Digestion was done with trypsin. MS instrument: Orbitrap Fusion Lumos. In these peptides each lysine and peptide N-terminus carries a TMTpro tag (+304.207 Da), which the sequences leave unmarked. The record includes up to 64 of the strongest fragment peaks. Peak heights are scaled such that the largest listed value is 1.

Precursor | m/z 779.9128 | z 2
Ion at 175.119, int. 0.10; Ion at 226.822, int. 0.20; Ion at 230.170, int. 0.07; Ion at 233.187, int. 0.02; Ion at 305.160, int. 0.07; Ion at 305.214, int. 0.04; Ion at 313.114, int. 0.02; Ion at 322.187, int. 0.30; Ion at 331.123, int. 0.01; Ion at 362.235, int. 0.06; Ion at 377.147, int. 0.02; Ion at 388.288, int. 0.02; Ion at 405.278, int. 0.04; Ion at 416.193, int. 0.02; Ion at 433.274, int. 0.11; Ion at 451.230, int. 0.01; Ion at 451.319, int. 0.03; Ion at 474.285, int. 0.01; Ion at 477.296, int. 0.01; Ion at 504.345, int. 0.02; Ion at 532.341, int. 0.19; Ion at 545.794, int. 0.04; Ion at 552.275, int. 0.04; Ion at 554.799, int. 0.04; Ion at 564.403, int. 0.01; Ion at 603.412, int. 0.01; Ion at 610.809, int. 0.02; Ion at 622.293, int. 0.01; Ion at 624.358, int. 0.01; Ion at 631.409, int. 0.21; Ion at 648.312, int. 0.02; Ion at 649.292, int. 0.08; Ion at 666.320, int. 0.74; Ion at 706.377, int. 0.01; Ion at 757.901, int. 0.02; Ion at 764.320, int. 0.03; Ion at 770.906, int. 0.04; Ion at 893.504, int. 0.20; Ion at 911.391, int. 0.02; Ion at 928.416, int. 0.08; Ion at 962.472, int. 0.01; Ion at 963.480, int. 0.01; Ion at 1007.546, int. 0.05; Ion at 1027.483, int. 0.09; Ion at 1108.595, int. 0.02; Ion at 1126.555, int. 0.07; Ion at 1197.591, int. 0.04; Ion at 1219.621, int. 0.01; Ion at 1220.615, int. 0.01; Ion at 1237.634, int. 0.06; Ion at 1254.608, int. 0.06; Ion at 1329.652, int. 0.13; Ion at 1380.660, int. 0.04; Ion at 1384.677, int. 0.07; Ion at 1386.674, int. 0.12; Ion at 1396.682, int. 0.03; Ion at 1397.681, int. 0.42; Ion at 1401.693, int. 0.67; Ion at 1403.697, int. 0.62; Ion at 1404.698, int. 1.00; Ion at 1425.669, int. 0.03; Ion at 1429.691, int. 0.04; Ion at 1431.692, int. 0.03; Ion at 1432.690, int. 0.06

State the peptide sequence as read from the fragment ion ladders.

The precursor at m/z 779.9128, charge 2+, has a neutral mass of 1557.811 Da.

Beginning at water plus a proton (19.018), read the y ions from the C-terminus:
y1 175.119: +156.101 = R
y2 322.187: +147.068 = F
y3 451.230: +129.043 = E
y4 552.275: +101.045 = T
y5 666.320: +114.045 = N
y7 928.416: +262.096 = possibly D + F, or M + M (order not shown)
y8 1027.483: +99.067 = V
y9 1126.555: +99.072 = V
y10 1197.591: +71.036 = A
How far from the last y ion to MH+? 361.23 = G with the terminal +304.21

The b-ion series, read from the N-terminus, with a start of 1.007 (one proton):
b1 362.235: +361.228 = G with the terminal +304.21
b2 433.274: +71.039 = A
b3 532.341: +99.067 = V
b4 631.409: +99.068 = V
b6 893.504: +262.095 = possibly D + F, or M + M (order not shown)
b7 1007.546: +114.042 = N
b8 1108.595: +101.049 = T
b9 1237.634: +129.039 = E
Last b ion to MH+ minus water: 303.17 = possibly F + R (order not shown)

Combined: GAVV{262.095}NTEFR. These steps give only the mass of each gap.

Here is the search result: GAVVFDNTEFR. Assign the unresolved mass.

The gap of 262.095 is FD, calculated 262.095.
Total: 1557.811 Da calculated, 1557.811 Da from the precursor.

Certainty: 99%
Explained peaks: 175.119 (y1) | 305.160 (y2-NH3) | 305.214 (intact tag) | 313.114 (internal DNT-H2O) | 322.187 (y2) | 331.123 (internal DNT) | 362.235 (b1) | 377.147 (internal FDN) | 405.278 (a2) | 433.274 (b2) | 451.230 (y3) | 504.345 (a3) | 532.341 (b3) | 552.275 (y4) | 603.412 (a4) | 631.409 (b4) | 648.312 (y5-H2O) | 649.292 (y5-NH3) | 666.320 (y5) | 764.320 (y6-NH3) | 770.906 (precursor-H2O 2+) | 893.504 (b6) | 911.391 (y7-NH3) | 928.416 (y7) | 1007.546 (b7) | 1027.483 (y8) | 1108.595 (b8) | 1126.555 (y9) | 1197.591 (y10) | 1219.621 (b9-H2O) | 1220.615 (b9-NH3) | 1237.634 (b9)